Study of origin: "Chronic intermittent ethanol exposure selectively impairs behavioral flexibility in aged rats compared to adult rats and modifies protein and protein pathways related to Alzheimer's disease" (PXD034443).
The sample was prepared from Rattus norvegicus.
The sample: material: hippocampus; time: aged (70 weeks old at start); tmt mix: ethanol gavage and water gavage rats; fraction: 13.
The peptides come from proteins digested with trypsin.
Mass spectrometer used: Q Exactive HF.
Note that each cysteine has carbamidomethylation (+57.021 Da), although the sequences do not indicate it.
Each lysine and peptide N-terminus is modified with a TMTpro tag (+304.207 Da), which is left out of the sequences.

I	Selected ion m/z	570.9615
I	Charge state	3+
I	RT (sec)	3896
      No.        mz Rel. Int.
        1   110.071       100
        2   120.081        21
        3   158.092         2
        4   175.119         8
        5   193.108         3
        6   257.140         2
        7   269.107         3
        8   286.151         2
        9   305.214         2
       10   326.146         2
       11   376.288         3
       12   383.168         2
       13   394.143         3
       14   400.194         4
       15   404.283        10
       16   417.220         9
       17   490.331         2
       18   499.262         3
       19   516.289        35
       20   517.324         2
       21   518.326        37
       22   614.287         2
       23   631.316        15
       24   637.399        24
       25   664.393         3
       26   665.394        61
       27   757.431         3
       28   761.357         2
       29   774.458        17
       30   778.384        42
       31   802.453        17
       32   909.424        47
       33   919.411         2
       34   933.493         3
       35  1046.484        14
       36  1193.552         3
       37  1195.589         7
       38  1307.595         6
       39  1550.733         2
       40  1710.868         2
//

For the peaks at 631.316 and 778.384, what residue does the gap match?
Gap of 147.068 observed, consistent with residue mass 147.068 for phenylalanine (F).

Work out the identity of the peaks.
175.119 y1 +R; 417.220 y4 +GGQ; 516.289 y5 +V; 631.316 y6 +D; 778.384 y7 +F; 909.424 y8 +M; 1046.484 y9 +H; 1193.552 y10 +F; 1307.595 y11 +N; 404.283 b1 +V; 518.326 b2 +N; 665.394 b3 +F; 802.453 b4 +H; 933.493 b5 +M; 1195.589 b7 +FD; 158.092 y1-NH3; 286.151 y2-NH3; 400.194 y4-NH3; 499.262 y5-NH3; 614.287 y6-NH3; 761.357 y7-NH3; 376.288 a1; 490.331 a2; 637.399 a3; 774.458 a4; 1710.868 prec; 269.107 int. HM; 394.143 int. MFD; 110.071 Imm-H; 120.081 Imm-F; 305.214 whole tag

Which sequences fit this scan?
VNFHMFDVGGQR
Probability correct: 0.99
Other possibilities: none

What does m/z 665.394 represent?
That's b3 at m/z 665.394, in other words the first 3 residues (VNF), charge 1+.

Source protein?
Guanine nucleotide-binding protein G(s) subunit alpha isoforms XLas (Gnas, Q63803), residues 967 to 978; the same sequence is also encoded elsewhere (other genes: 3).

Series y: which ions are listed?
y1, y4, y5, y6, y7, y8, y9, y10 and y11.

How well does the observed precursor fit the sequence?
The deviation from the calculated m/z of 570.9617 is -0.3 ppm.